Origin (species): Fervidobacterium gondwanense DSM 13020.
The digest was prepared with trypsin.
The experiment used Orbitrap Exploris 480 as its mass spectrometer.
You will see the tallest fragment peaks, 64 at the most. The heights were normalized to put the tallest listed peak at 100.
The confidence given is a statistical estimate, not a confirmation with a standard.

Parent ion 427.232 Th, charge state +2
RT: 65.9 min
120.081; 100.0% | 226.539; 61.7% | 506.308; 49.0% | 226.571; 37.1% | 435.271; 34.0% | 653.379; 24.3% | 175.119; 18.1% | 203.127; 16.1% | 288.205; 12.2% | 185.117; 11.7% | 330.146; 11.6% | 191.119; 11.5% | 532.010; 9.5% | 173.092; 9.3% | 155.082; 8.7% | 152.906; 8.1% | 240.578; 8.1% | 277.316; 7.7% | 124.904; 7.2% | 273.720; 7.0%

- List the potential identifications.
  EAFAFLR
Estimated confidence: high, 99%

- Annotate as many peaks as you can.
  175.119 (y1+); 288.205 (y2+); 435.271 (y3+); 506.308 (y4+); 653.379 (y5+); 330.146 (b3-H2O+); 173.092 (a2+); 120.081 (Imm-F)

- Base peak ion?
  At m/z 120.081: Imm-F, corresponding to the immonium ion of phenylalanine.

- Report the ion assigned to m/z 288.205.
  Identity of m/z 288.205: y2+ - the last 2 residues (LR), charge 1+.

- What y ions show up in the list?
  y1, y2, y3, y4 and y5.

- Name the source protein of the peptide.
  Carbohydrate ABC transporter substrate-binding protein, CUT1 family (SAMN02745226_02043, A0A1M7TIH5), residues 321 to 327.